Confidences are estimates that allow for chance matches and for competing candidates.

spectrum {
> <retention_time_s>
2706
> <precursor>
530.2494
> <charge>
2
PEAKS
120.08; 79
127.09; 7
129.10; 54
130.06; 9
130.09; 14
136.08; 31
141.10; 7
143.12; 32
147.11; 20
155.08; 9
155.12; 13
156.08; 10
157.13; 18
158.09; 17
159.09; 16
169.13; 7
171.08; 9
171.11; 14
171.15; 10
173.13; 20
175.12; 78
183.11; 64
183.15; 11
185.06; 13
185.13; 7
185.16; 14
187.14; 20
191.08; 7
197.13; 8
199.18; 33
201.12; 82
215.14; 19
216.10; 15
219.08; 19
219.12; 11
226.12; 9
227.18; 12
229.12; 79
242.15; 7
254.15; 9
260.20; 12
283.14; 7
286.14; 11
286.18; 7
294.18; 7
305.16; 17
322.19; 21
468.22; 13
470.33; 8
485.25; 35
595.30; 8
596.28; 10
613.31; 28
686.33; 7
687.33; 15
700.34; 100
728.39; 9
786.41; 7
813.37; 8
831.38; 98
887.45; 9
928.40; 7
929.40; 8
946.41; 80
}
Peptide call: LDMSQYFR
Confidence: 99%
Could also be: none close
PTMs: none; Theoretical neutral mass: 1058.4855 Da; Mass error: -1.2 ppm; Bond coverage: 7 of 7; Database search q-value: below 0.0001; Source protein: Carnitine O-palmitoyltransferase 2, mitochondrial (Cpt2, P52825); Position in protein: 212-219; Measured neutral mass: 1058.484 Da; Specificity: one end was not made by the enzyme; Order not shown by the fragments: none
Identified fragments: y1 175.12; y2 322.19; y3 485.25; y4 613.31; y5 700.34; y6 831.38; y7 946.41; b2 229.12; y1-NH3 158.09; y2-NH3 305.16; y3-NH3 468.22; y4-H2O 595.30; y4-NH3 596.28; y6-H2O 813.37; y7-H2O 928.40; a2 201.12; internal-MS-CO 191.08; internal-SQ 216.10; internal-MS 219.08; imm(F) 120.08; imm(Y) 136.08

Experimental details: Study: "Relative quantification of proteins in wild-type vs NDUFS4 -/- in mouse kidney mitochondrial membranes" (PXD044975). This sample is of Mus musculus origin. Sample conditions: material: kidney mitochondrial membranes; genotype: Ndufs4 knockout (-/-); health: Leigh syndrome model; time: age 4-5 weeks. The proteins underwent trypsin digestion. Fragmentation: HCD; instrument: Q Exactive HF.